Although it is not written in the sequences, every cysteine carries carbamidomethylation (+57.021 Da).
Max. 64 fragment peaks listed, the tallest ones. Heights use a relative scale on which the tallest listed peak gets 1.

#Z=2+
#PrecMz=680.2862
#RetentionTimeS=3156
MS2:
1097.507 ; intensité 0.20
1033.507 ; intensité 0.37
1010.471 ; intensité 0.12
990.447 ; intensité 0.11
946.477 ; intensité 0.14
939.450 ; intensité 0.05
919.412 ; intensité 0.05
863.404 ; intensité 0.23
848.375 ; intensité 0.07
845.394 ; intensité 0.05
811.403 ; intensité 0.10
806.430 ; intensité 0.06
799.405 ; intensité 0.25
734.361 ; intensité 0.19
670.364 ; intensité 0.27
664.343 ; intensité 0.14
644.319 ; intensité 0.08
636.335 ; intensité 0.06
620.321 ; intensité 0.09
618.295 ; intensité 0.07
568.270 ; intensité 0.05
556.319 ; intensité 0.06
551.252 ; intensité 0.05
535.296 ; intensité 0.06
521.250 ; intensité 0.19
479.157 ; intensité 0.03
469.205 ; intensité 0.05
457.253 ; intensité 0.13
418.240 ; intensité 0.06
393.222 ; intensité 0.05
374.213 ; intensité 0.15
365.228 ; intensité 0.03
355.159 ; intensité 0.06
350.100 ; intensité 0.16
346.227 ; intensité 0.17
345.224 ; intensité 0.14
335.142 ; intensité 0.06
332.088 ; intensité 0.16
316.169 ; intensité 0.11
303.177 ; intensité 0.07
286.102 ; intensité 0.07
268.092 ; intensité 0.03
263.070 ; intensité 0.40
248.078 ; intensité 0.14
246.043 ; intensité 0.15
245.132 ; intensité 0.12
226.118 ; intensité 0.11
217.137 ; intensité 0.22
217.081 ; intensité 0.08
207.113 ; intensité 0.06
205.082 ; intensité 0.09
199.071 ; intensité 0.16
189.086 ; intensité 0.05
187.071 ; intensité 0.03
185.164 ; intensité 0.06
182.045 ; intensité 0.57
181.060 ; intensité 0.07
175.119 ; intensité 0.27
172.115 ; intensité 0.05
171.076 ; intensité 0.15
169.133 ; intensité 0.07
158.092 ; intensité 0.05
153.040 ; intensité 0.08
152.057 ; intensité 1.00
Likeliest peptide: DM(ox)SFENVM(ox)AQR (0.99)
Elemental formula: C54H86N16O21S2
Theoretical neutral mass: 1358.5595 Da
Mass error: -1.2 ppm
Intensity explained: 44%
Bond coverage: 9 of 10
Source protein: Protein-export protein SecB (secB, Q5LLN4)
Precursor neutral mass: 1358.558 Da
Ions assigned: 158.092 = y1-17 | 175.119 = y1 | 199.071 = b2-64 | 263.070 = b2 | 286.102 = b3-64 | 303.177 = y2 | 332.088 = b3-18 | 350.100 = b3 | 374.213 = y3 | 457.253 = y4-64 | 479.157 = b4-18 | 521.250 = y4 | 556.319 = y5-64 | 620.321 = y5 | 670.364 = y6-64 | 734.361 = y6 | 799.405 = y7-64 | 845.394 = y7-18 | 863.404 = y7 | 946.477 = y8-64 | 1010.471 = y8 | 1033.507 = y9-64 | 1097.507 = y9

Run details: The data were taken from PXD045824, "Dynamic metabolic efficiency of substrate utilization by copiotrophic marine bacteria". Species in the dataset: Alteromonas macleodii and Ruegeria pomeroyi DSS-3. Sample conditions: strain: DSS-3; material: cells; medium: glucose + acetate. Proteins were proteolysed with trypsin. The instrument in this experiment was Orbitrap Fusion.